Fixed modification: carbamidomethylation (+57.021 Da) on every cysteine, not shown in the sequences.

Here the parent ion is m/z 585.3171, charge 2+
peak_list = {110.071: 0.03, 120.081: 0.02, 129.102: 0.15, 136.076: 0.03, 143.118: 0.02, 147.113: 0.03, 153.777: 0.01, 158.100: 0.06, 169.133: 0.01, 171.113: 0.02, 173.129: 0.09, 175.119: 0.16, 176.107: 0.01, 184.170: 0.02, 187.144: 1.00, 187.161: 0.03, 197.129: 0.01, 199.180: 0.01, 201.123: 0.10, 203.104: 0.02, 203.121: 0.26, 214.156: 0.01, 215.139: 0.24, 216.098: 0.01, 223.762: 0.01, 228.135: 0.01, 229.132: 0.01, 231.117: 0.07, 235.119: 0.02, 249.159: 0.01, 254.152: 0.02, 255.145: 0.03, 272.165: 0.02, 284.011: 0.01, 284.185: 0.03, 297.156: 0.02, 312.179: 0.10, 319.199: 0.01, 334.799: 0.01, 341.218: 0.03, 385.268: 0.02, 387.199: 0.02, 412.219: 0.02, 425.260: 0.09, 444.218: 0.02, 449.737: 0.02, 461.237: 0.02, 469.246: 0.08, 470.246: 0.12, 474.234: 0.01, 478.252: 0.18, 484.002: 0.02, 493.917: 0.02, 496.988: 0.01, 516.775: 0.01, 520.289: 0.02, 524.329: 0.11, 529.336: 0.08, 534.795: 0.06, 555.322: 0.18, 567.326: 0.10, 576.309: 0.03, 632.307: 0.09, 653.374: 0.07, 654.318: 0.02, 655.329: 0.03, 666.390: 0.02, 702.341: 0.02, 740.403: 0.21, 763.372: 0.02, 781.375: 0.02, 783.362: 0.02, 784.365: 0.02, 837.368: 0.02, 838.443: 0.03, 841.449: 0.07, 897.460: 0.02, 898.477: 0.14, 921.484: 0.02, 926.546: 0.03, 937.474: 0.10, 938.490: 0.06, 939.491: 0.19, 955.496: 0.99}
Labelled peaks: [(175.12, "y1 +R"), (312.18, "y2 +H"), (425.26, "y3 +I"), (524.33, "y4 +V"), (653.37, "y5 +E"), (740.40, "y6 +S"), (841.45, "y7 +T"), (898.48, "y8 +G"), (449.74, "y8^2"), (955.50, "y9 +G"), (478.25, "y9^2"), (534.80, "y10^2 +L"), (215.14, "b2 +TL"), (272.17, "b3 +G"), (937.47, "y9-18"), (469.25, "y9-18^2"), (197.13, "b2-18"), (254.15, "b3-18"), (412.22, "b5-18"), (187.14, "a2"), (576.31, "parent-18^2"), (143.12, "int LG-28"), (171.11, "int LG"), (216.10, "int GGT"), (228.14, "int LGG"), (110.07, "immonium H")]
Proposed sequence: TLGGTSEVIHR (0.99)
Chemical formula: C49H84N16O17
Precursor error: -0.3 ppm
Matched intensity: 61%
Bond coverage: 10 of 10
Taxon: Homo sapiens
Precursor neutral mass: 1168.620 Da
Stretches of unproven order: none

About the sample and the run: Sample source (organism): Homo sapiens. Ion dissociation was performed by HCD.